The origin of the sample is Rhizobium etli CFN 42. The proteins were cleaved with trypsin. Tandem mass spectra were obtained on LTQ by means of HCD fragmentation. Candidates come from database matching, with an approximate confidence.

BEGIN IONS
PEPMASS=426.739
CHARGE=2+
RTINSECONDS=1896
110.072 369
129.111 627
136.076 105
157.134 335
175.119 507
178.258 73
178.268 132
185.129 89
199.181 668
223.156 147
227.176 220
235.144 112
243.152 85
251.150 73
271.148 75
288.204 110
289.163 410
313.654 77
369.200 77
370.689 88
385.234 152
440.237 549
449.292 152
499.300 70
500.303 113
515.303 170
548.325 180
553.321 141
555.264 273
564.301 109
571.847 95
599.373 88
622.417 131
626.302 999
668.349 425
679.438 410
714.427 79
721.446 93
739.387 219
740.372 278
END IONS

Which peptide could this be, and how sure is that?
LLADAGHR
Est. probability: 99%
Lower-ranked matches: none found

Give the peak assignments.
{"626.302": "y6", "199.181": "a2", "440.237": "y4", "175.119": "y1", "110.072": "H immonium", "157.134": "internal LA-CO", "555.264": "y5", "227.176": "b2", "739.387": "y7", "185.129": "internal LA", "313.654": "y6^2+", "369.200": "y3"}

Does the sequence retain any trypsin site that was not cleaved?
Zero.

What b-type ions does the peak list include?
b2.